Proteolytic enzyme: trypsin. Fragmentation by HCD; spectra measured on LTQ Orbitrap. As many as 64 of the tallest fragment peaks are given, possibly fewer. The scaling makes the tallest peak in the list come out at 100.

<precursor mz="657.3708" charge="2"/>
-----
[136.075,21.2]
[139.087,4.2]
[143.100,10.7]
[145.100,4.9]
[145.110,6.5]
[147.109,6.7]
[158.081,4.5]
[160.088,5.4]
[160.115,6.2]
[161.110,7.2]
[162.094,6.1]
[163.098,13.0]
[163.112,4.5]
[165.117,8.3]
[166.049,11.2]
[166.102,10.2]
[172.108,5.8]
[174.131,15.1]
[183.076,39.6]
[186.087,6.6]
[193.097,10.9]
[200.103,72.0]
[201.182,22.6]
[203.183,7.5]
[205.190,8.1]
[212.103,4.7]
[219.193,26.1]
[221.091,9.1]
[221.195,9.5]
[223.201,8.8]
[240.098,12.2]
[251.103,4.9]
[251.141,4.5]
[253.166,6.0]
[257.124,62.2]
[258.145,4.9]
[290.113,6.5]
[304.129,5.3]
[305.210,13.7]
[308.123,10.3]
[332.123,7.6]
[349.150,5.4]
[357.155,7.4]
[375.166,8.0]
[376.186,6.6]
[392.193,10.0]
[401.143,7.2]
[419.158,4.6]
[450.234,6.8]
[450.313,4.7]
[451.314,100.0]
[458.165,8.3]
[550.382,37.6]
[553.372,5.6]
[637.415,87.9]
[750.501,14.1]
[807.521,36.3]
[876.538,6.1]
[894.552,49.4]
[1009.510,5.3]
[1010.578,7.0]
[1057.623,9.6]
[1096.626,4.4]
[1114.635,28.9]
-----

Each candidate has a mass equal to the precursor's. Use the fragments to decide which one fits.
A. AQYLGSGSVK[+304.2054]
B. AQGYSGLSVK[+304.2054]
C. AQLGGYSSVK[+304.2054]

Candidate B: AQGYSGLSVK[+304.2054].

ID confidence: confident, 99%
Assignments: y(1) at 451.314, y(2) at 550.382, y(3) at 637.415, y(4) at 750.501, y(5) at 807.521, y(6) at 894.552, y(7) at 1057.623, y(8) at 1114.635, b(2) at 200.103, b(3) at 257.124, y(6)-H2O at 876.538, y(8)-H2O at 1096.626, b(2)-NH3 at 183.076, b(3)-NH3 at 240.098, a(2) at 172.108, internal QG at 186.087, internal GY-CO at 193.097, internal GY at 221.091, internal YS at 251.103, internal SGL at 258.145, internal GYS-H2O at 290.113, internal GYS at 308.123, internal QGY at 349.150, imm. Y at 136.075, tag ion at 305.210